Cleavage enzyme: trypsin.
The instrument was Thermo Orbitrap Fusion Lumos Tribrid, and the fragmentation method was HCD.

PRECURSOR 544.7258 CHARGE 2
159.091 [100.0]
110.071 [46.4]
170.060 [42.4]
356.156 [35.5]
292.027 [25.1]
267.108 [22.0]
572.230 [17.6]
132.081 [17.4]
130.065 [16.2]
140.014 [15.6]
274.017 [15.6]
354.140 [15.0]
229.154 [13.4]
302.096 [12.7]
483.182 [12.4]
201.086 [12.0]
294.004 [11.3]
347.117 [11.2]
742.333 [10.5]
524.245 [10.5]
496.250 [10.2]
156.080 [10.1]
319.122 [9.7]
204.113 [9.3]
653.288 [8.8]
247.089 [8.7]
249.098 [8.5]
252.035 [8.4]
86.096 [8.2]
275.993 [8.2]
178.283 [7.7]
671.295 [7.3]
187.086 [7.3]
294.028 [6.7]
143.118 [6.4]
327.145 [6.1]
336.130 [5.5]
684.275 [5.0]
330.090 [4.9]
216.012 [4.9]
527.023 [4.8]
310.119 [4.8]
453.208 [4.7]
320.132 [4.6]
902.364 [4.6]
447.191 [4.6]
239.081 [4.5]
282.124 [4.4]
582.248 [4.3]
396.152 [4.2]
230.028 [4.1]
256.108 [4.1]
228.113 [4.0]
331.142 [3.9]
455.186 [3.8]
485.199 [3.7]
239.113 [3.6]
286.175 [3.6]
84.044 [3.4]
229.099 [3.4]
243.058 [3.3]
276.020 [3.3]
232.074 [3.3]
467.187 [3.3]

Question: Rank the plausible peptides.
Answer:
1. WC[+57.0215]AVSEHEA (prob. 99%)

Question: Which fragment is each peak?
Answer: 84.044 immonium E-H2O, 110.071 immonium H, 159.091 immonium W, 201.086 y2-H2O, 319.122 a2, 327.145 y6-H2O^2, 331.142 C[+57.0215]AV internal, 336.130 SEH-H2O internal, 347.117 b2, 354.140 SEH internal, 356.156 y3, 396.152 EHE internal, 453.208 VSEH internal, 467.187 y4-H2O, 483.182 SEHE internal, 485.199 y4, 572.230 y5, 653.288 y6-H2O, 671.295 y6, 742.333 y7, 902.364 y8

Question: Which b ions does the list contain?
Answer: b2.

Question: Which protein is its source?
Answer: Serotransferrin (TF, P02787), residues 27 to 35.

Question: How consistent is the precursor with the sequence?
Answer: Expected m/z 544.7269; deviation -2.1 ppm.

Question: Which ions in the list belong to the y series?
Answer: y3, y4, y5, y6, y7 and y8.